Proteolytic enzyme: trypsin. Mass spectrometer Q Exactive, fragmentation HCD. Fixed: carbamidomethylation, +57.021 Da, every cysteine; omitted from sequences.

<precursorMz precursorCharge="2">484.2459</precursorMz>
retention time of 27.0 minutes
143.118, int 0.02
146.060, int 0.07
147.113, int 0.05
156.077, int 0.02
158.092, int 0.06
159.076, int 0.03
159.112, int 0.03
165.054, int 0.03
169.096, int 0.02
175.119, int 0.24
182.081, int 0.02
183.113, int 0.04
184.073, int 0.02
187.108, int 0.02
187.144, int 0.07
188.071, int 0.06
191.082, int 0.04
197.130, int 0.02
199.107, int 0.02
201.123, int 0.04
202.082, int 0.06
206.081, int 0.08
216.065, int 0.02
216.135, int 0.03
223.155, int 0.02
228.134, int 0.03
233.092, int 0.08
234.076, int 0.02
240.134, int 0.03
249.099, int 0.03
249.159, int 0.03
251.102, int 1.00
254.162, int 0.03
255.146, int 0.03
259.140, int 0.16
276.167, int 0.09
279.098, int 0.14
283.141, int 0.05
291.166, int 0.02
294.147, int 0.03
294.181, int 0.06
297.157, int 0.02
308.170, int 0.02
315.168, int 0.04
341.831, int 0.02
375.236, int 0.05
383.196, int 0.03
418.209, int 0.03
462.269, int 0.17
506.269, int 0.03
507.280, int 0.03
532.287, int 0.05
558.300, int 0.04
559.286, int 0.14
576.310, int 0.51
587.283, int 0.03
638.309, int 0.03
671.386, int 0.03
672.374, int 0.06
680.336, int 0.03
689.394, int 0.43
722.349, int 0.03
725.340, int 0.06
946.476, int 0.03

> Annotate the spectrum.
175.119 y1, 276.167 y2, 375.236 y3, 462.269 y4, 576.310 y5, 689.394 y6, 279.098 b2, 158.092 y1-NH3, 259.140 y2-NH3, 558.300 y5-H2O, 559.286 y5-NH3, 671.386 y6-H2O, 672.374 y6-NH3, 251.102 a2, 159.112 int(SV-CO), 169.096 int(SV-H2O), 183.113 int(VT-H2O), 184.073 int(NS-H2O), 187.108 int(SV), 201.123 int(VT), 202.082 int(NS), 228.134 int(IN), 297.157 int(INS-H2O), 315.168 int(INS)

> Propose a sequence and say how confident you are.
* DYINSVTR - 99%

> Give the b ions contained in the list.
b2.